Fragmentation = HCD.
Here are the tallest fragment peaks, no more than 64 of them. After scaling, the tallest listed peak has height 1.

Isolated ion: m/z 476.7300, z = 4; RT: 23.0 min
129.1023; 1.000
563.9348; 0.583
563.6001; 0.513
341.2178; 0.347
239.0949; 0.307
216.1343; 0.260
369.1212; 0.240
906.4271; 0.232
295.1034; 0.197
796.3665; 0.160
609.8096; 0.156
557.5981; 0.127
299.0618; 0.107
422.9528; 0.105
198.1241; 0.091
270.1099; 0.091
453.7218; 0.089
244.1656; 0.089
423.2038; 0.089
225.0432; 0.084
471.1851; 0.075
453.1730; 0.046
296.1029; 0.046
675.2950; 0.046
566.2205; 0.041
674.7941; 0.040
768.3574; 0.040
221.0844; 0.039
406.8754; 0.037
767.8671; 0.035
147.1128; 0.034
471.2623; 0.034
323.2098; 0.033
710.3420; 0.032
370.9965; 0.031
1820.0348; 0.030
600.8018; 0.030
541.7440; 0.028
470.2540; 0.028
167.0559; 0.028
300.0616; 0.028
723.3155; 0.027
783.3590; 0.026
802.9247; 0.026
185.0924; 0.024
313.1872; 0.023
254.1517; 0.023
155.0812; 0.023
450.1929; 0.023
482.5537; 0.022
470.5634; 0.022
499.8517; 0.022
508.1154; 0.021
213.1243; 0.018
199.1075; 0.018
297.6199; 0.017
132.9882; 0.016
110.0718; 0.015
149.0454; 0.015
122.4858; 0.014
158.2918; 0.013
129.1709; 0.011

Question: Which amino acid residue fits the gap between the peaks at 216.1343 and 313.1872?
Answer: Observed 97.0529, residue mass 97.0528, matched to proline (P).

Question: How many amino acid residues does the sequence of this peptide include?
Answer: Peptide length = 19 residues.

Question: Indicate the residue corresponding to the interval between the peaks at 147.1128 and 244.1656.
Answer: Subtraction gives 97.0528, which matches the residue mass of proline (P) (97.0528).

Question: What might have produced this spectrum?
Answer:
* SKPGDGGSPSKPSDHEPPK (0.90)

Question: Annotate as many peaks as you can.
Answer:
- 129.1023: y1-18
- 563.9348: y17^3 iso1
- 563.6001: y17^3
- 341.2178: y3
- 216.1343: b2
- 906.4271: y8
- 796.3665: y16^2
- 609.8096: y11^2
- 422.9528: y17^4
- 198.1241: b2-18
- 270.1099: int. PGD
- 453.7218: y8^2
- 244.1656: y2
- 423.2038: y17^4 iso1
- 471.1851: int. PGDGGS
- 566.2205: int. PSDHE
- 406.8754: y11^3
- 767.8671: y15^2
- 147.1128: y1
- 323.2098: y3-18
- 710.3420: y14^2
- 600.8018: y11-18^2
- 783.3590: b9
- 313.1872: b3
- 199.1075: b2-17
- 110.0718: imm(H)